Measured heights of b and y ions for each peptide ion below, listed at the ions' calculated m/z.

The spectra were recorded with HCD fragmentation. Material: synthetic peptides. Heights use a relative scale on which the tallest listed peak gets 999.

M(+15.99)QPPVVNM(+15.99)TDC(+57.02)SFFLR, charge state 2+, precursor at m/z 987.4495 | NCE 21
175.119 = 11 y1, 276.101 = 95 b2, 288.203 = 8 y2, 373.154 = 20 b3,
435.271 = 10 y3, 470.207 = 2 b4, 569.275 = 36 b5, 582.340 = 6 y4,
668.344 = 38 b6, 669.372 = 9 y5, 782.387 = 6 b7, 829.403 = 12 y6,
849.903 = 999 y14++, 913.932 = 3 y15++, 929.422 = 4 b8, 944.429 = 7 y7,
1030.470 = 2 b9, 1045.477 = 10 y8, 1145.497 = 6 b10, 1192.513 = 11 y9,
1306.555 = 55 y10, 1392.559 = 2 b12, 1405.624 = 48 y11, 1504.692 = 3 y12,
1539.628 = 3 b13, 1601.745 = 23 y13, 1686.696 = 3 b14, 1698.798 = 80 y14,
1799.780 = 4 b15

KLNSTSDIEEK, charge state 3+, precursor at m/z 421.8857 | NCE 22
147.113 = 82 y1, 242.186 = 60 b2, 259.645 = 106 y4++, 272.658 = 51 b5++,
276.155 = 210 y2, 317.158 = 73 y5++, 356.229 = 110 b3, 360.674 = 157 y6++,
373.688 = 181 b7++, 405.198 = 442 y3, 411.198 = 18 y7++, 443.261 = 184 b4,
518.282 = 532 y4, 544.309 = 177 b5, 631.341 = 94 b6, 633.309 = 632 y5,
720.341 = 999 y6, 746.368 = 363 b7

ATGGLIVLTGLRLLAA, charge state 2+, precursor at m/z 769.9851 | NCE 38
161.092 = 180 y2, 173.092 = 162 b2, 230.114 = 22 b3, 274.176 = 13 y3,
287.135 = 367 b4, 400.219 = 508 b5, 513.303 = 129 b6, 543.361 = 92 y5,
612.372 = 41 b7, 656.445 = 69 y6, 713.467 = 394 y7, 814.515 = 572 y8,
826.503 = 10 b9, 927.599 = 805 y9, 1026.667 = 999 y10, 1139.751 = 491 y11,
1152.710 = 32 b12, 1252.835 = 62 y12, 1265.794 = 12 b13, 1309.857 = 24 y13,
1366.878 = 72 y14

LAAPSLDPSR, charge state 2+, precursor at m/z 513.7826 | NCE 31
175.119 = 132 y1, 185.128 = 483 b2, 256.166 = 153 b3, 359.204 = 293 y3,
386.203 = 999 y7++, 421.722 = 286 y8++, 457.241 = 18 y9++, 474.231 = 87 y4,
587.315 = 90 y5, 674.347 = 242 y6, 771.400 = 579 y7, 842.437 = 156 y8,
913.474 = 84 y9

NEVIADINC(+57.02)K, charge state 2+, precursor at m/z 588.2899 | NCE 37
147.113 = 100 y1, 244.093 = 999 b2, 307.143 = 470 y2, 325.152 = 59 y5++,
343.161 = 553 b3, 421.186 = 482 y3, 527.282 = 17 b5, 534.270 = 251 y4,
649.297 = 220 y5, 720.334 = 441 y6, 833.419 = 336 y7, 932.487 = 137 y8

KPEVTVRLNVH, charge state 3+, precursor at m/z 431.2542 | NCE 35
156.077 = 999 y1, 226.155 = 34 b2, 255.145 = 67 y2, 319.690 = 2 y5++,
355.198 = 6 b3, 369.188 = 20 y3, 405.745 = 5 b7++, 419.748 = 31 y7++,
454.266 = 9 b4, 462.287 = 4 b8++, 469.283 = 88 y8++, 482.272 = 25 y4,
519.309 = 56 b9++, 533.804 = 89 y9++, 568.843 = 10 b10++, 582.330 = 256 y10++,
638.373 = 33 y5, 654.382 = 3 b6, 737.442 = 37 y6, 838.489 = 139 y7,
937.558 = 143 y8, 1037.610 = 8 b9, 1066.600 = 85 y9

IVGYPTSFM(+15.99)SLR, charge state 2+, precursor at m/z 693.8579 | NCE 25
175.119 = 7 y1, 213.160 = 282 b2, 270.181 = 277 b3, 288.203 = 3 y2,
375.235 = 9 y3, 433.245 = 131 b4, 477.739 = 327 y8++, 522.270 = 8 y4,
530.297 = 6 b5, 559.271 = 55 y9++, 587.782 = 14 y10++, 631.345 = 2 b6,
637.316 = 35 y11++, 669.339 = 19 y5, 718.377 = 1 b7, 756.371 = 28 y6,
857.419 = 39 y7, 954.471 = 999 y8, 1012.481 = 2 b9, 1099.513 = 2 b10,
1117.535 = 20 y9, 1174.556 = 276 y10, 1273.625 = 9 y11

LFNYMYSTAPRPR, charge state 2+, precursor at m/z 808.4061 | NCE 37
175.119 = 521 y1, 261.160 = 999 b2, 272.172 = 381 y2, 349.209 = 74 y6++,
375.203 = 964 b3, 474.257 = 164 y8++, 525.326 = 282 y4, 538.266 = 192 b4,
539.777 = 173 y9++, 596.363 = 170 y5, 621.308 = 316 y10++, 678.330 = 459 y11++,
697.410 = 224 y6, 751.864 = 414 y12++, 784.442 = 438 y7, 947.506 = 703 y8,
1078.546 = 450 y9, 1241.609 = 226 y10, 1355.652 = 215 y11

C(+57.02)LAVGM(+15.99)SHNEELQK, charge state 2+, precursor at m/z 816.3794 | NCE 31
147.113 = 105 y1, 274.122 = 579 b2, 275.171 = 109 y2, 345.159 = 999 b3,
388.255 = 101 y3, 444.228 = 51 b4, 517.298 = 28 y4, 594.769 = 92 y10++,
622.755 = 36 b11++, 644.304 = 113 y11++, 646.341 = 40 y5, 679.822 = 160 y12++,
760.384 = 117 y6, 897.442 = 44 y7, 984.474 = 209 y8, 1131.510 = 41 y9,
1188.531 = 390 y10, 1244.503 = 110 b11, 1287.600 = 110 y11, 1358.637 = 124 y12

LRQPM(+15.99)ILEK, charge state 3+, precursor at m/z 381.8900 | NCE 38
147.113 = 256 y1, 199.629 = 83 b3++, 248.156 = 32 b4++, 270.192 = 405 b2,
276.155 = 156 y2, 321.673 = 18 b5++, 373.709 = 8 y6++, 389.239 = 140 y3,
398.251 = 999 b3, 495.304 = 19 b4, 502.324 = 54 y4, 642.339 = 107 b5,
649.359 = 10 y5, 755.423 = 16 b6

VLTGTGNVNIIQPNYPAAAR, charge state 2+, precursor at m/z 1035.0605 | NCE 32
175.119 = 53 y1, 213.160 = 61 b2, 246.156 = 38 y2, 314.207 = 20 b3,
317.193 = 32 y3, 371.229 = 12 b4, 388.230 = 21 y4, 472.277 = 14 b5,
485.283 = 329 y5, 529.298 = 12 b6, 643.341 = 56 b7, 648.346 = 62 y6,
742.409 = 93 b8, 762.389 = 20 y7, 799.426 = 5 y15++, 856.452 = 47 b9,
859.442 = 999 y8, 928.984 = 5 y18++, 969.536 = 97 b10, 987.501 = 390 y9,
1082.620 = 30 b11, 1100.585 = 356 y10, 1210.679 = 16 b12, 1213.669 = 95 y11,
1327.712 = 262 y12, 1426.780 = 52 y13, 1540.823 = 20 y14, 1597.844 = 38 y15

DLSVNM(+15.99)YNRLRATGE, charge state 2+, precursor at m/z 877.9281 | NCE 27
148.060 = 20 y1, 229.118 = 62 b2, 306.130 = 32 y3, 316.150 = 77 b3,
377.167 = 29 y4, 533.268 = 51 y5, 646.352 = 49 y6, 670.822 = 27 y11++,
676.297 = 24 b6, 689.848 = 123 b11++, 725.367 = 30 b12++, 763.873 = 50 y13++,
804.402 = 101 b14++, 820.415 = 999 y14++, 1079.559 = 20 y9